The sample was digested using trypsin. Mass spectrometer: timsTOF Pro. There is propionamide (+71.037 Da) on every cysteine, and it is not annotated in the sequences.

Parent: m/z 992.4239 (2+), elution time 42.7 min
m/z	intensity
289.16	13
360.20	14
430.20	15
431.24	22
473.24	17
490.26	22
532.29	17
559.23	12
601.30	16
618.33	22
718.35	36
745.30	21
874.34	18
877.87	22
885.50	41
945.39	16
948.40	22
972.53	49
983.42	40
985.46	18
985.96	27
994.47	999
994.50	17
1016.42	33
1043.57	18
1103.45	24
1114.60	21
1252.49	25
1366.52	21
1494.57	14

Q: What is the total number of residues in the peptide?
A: 18 residues.

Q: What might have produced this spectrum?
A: QTFLQDCEDDGETAAGGR, high, 99%

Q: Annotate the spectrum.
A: [(289.16, "y3"), (360.20, "y4"), (431.24, "y5"), (532.29, "y6"), (718.35, "y8"), (948.40, "y10"), (1366.52, "y13"), (1494.57, "y14"), (877.87, "y16²⁺"), (490.26, "b4"), (618.33, "b5"), (473.24, "b4-NH3"), (601.30, "b5-NH3"), (983.42, "prec-H2O²⁺")]

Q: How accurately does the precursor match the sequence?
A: Using the theoretical m/z of 992.4211, one obtains an error of +2.8 ppm.